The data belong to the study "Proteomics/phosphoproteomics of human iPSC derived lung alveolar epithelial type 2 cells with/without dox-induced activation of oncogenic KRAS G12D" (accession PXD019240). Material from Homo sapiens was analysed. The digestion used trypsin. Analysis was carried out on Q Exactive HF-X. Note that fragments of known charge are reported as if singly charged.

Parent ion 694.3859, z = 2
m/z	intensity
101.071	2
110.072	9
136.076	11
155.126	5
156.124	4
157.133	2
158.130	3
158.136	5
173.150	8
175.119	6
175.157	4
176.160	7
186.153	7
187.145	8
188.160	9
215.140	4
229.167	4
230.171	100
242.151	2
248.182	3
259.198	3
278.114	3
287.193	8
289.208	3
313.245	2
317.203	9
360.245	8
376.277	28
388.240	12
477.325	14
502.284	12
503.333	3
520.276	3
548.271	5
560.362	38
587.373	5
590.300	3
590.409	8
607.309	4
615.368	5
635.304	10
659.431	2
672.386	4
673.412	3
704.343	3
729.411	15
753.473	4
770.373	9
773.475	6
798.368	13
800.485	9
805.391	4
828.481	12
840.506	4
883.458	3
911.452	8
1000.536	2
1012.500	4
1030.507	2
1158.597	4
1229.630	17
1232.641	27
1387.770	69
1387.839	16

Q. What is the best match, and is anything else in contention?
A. {"(+229.16)-GTC(+57.02)SYLTK(+229.16)": "99%"}

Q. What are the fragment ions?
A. {"y1+": 376.277, "y2+": 477.325, "y3+": 590.409, "y4+": 753.473, "y5+": 840.506, "y6+": 1000.536, "b1+": 287.193, "b2+": 388.240, "b3+": 548.271, "b4+": 635.304, "b5+": 798.368, "b6+": 911.452, "b7+": 1012.500, "a1+": 259.198, "a2+": 360.245, "a3+": 520.276, "a4+": 607.309, "a5+": 770.373, "a6+": 883.458, "parent+": 1387.770, "imm(Y)": 136.076, "cleaved tag": 230.171}